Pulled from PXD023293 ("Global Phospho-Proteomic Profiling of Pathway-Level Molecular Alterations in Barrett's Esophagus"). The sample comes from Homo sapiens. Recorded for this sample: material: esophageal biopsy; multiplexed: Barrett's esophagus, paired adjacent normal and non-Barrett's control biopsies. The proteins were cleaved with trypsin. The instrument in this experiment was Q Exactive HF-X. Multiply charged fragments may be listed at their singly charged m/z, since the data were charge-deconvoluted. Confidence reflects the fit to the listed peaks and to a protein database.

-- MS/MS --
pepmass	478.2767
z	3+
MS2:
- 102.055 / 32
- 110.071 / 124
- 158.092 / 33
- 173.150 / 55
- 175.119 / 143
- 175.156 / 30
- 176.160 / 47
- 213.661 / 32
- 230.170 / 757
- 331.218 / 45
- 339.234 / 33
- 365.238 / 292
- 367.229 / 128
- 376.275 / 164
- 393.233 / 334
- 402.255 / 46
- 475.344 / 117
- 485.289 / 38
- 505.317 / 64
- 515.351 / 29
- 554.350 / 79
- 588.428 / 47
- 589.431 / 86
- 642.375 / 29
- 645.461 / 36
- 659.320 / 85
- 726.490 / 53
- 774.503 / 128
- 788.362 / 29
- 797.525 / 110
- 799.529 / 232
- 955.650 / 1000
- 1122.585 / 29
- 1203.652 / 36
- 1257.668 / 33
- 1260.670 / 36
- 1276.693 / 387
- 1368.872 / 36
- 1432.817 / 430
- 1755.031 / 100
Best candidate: (+229.16)-NEADELRK(+229.16) (long shot); (+229.16)-ANEDELK(+229.16)R (long shot)
More than one sequence is compatible with the scan.
Marked peaks (top candidate): 102.055 is imm(E); 230.170 is cleaved tag; 376.275 is y1; 515.351 is y2-17; 645.461 is y3; 659.320 is b4; 774.503 is y4; 788.362 is b5; 1432.817 is precursor